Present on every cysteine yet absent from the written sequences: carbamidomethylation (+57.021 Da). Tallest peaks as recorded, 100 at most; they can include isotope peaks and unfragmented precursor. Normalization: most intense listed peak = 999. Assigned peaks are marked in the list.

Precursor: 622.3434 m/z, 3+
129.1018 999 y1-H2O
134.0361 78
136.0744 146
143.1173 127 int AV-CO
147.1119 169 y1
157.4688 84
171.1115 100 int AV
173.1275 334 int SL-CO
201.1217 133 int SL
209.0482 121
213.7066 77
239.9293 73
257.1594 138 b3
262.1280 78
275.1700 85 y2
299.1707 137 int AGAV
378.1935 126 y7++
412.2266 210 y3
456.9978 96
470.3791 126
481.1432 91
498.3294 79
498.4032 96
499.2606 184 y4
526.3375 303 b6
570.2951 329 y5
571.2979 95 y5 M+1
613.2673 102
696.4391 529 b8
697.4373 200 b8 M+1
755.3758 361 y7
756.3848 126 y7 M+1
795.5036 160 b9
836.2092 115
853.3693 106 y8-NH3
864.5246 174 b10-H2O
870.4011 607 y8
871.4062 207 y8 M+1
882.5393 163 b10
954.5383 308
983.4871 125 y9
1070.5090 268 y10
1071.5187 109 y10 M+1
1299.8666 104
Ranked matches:
  KAGAVVLGVSLDGQASHQK - 99%
Mass error: -4.4 ppm
Explained intensity: 79%
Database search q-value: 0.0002
Source protein: thioredoxin-dependent peroxiredoxin (bcp, A0A0K2GAH9)
Neutral mass: 1864.008 Da
Order taken from the database: K1-G3, A4-V6, L7-G8, G13-Q14

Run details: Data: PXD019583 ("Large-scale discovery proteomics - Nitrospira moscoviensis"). The sample comes from Nitrospira moscoviensis. Experimental condition: run type: fraction series; strain: M-1; genome: NZ_CP011801.1; material: cells; medium: NOB mineral salts medium with nitrite; setting: membrane bioreactor, steady state; extract: soluble protein fraction, high pH reversed-phase fractionated; fraction: high pH fraction 5. Digest: trypsin. The instrument in this experiment was Q Exactive.